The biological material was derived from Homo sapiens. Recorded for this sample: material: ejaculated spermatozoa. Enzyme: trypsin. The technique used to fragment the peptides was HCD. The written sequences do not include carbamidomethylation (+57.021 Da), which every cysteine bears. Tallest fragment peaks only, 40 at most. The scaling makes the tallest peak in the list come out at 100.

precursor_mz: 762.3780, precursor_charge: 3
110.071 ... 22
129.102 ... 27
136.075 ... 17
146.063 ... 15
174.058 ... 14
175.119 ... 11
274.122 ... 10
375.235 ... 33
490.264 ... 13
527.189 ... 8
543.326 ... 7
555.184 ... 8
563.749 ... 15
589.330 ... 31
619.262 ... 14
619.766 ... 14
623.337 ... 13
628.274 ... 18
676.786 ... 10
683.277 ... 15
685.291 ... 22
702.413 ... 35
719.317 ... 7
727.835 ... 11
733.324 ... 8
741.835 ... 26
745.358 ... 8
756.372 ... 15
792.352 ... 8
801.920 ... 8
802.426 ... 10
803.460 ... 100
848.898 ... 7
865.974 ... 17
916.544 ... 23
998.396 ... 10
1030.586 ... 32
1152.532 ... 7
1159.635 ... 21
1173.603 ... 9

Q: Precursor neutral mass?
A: 2284.112 Da [(m/z − 1.00728) × 3].

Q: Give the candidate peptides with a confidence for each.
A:
1) (+43.01)-MENHKSNNKENITIVDISR (99%)

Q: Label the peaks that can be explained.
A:
immonium H: 110.071
y1: 175.119
y3: 375.235
y4: 490.264
b9 2+: 563.749
y5: 589.330
b10-H2O 2+: 619.262
b10-NH3 2+: 619.766
y16 3+: 623.337
b10 2+: 628.274
b11-NH3 2+: 676.786
b11 2+: 685.291
y6: 702.413
b12-NH3 2+: 733.324
b12 2+: 741.835
precursor-H2O 3+: 756.372
b13 2+: 792.352
y14 2+: 801.920
y14 2+ iso1: 802.426
y7: 803.460
b14 2+: 848.898
y15 2+: 865.974
y8: 916.544
b8: 998.396
y9: 1030.586
y10: 1159.635